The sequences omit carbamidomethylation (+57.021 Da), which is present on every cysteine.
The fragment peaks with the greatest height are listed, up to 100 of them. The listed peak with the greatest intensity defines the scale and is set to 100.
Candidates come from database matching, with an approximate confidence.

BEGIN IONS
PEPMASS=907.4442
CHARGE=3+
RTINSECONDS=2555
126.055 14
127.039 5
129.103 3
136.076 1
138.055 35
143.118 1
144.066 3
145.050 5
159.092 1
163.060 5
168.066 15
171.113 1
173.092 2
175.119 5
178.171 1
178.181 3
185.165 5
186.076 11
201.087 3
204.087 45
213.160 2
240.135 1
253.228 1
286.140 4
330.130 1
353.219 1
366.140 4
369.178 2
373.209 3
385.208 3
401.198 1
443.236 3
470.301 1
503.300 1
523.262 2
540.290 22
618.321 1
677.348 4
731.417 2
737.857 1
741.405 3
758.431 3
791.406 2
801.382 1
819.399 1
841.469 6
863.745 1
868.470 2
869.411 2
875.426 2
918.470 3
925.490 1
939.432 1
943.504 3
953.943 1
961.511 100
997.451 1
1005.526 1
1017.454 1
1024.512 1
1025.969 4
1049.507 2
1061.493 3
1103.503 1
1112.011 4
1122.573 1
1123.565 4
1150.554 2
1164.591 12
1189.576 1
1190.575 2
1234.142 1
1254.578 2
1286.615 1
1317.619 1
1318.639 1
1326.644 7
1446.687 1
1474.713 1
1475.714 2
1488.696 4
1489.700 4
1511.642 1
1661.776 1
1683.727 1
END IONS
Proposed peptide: VLDGLTAGSSSASQQQQQQ(+0.98)QHPPGNR
ID confidence: 25%
Also possible: VLDGLTAGSSSASQQQQQ(+0.98)QQHPPGNR (20%); VLDGLTAGSSSASQQQQ(+0.98)QQQHPPGNR (20%); VLDGLTAGSSSASQQQQQQQ(+0.98)HPPGNR (20%); another sequence or form (15%)
Localization is not certain.
Fragment ions for the first candidate: 175.119 is y1, 185.165 is a2, 213.160 is b2, 385.208 is b4, 443.236 is y4, 523.262 is y5-NH3, 540.290 is y5, 677.348 is y6, 953.943 is y17^2, 997.451 is y18^2, 1017.454 is y19-NH3^2, 1025.969 is y19^2, 1061.493 is y20^2, 1103.503 is y21-NH3^2, 1112.011 is y21^2, 1190.575 is y10, 1254.578 is y24^2, 1446.687 is y12, 1661.776 is y14

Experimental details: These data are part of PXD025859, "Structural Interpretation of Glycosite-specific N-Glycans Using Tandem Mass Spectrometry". Recorded for this sample: organism: Mus musculus; material: brain; treatment: hexosaminidase. Digestion protease: trypsin. Peptides were fragmented with HCD and the spectra were recorded on Orbitrap Fusion Lumos.